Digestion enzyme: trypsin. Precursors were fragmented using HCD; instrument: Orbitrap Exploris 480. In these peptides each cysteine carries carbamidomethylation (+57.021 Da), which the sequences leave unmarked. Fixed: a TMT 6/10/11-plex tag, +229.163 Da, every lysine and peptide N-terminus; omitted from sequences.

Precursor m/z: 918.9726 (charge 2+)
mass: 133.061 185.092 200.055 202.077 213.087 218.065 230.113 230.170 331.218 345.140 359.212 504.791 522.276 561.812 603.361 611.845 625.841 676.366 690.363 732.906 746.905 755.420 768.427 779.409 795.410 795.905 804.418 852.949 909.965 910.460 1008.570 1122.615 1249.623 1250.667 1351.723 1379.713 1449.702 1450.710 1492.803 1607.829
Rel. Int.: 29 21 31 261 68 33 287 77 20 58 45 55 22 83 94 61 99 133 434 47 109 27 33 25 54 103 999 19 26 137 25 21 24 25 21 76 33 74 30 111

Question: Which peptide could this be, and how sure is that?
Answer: EYKENQELDPN
Conf.: 99%

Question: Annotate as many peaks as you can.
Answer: y1 at 133.061; y2-NH3 at 213.087; y2 at 230.113; tag ion at 230.170; a1 at 331.218; y3 at 345.140; b1 at 359.212; b2 at 522.276; b5^2+ at 561.812; b6^2+ at 625.841; b7^2+ at 690.363; b8^2+ at 746.905; b9-H2O^2+ at 795.410; b9-NH3^2+ at 795.905; b9^2+ at 804.418; b10^2+ at 852.949; parent-H2O^2+ at 909.965; parent-NH3^2+ at 910.460; b4 at 1008.570; b5 at 1122.615; b6 at 1250.667; a7 at 1351.723; b7 at 1379.713; b8 at 1492.803; b9 at 1607.829